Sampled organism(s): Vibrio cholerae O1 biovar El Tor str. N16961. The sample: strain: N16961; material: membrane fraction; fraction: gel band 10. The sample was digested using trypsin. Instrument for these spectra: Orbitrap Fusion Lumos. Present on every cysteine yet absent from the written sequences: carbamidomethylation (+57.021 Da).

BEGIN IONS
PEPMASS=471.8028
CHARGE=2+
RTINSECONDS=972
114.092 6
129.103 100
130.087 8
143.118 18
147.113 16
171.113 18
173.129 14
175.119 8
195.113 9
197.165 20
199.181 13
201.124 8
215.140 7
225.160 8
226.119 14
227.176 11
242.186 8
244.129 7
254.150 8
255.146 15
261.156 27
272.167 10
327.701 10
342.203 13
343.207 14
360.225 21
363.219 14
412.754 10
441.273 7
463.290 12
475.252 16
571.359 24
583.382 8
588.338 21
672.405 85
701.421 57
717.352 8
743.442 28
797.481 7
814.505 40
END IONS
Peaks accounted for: 147.11 (y1 +K); 261.16 (y2 +N); 360.23 (y3 +V); 475.25 (y4 +D); 588.34 (y5 +L); 701.42 (y6 +L); 814.51 (y7 +L); 242.19 (b2 +KL); 583.38 (b5 +LLD); 129.10 (y1-H2O); 130.09 (y1-NH3); 244.13 (y2-NH3); 797.48 (y7-NH3); 225.16 (b2-NH3); 463.29 (precursor-NH3++); 342.20 (internal-LLD); 441.27 (internal-LLDV)
Suggested sequence: KLLLDVNK
ID confidence: confident, 99%
PTMs: none | Theoretical neutral mass: 941.5910 Da | Mass error: +0.1 ppm | Neutral mass: 941.591 Da | Order taken from the database: none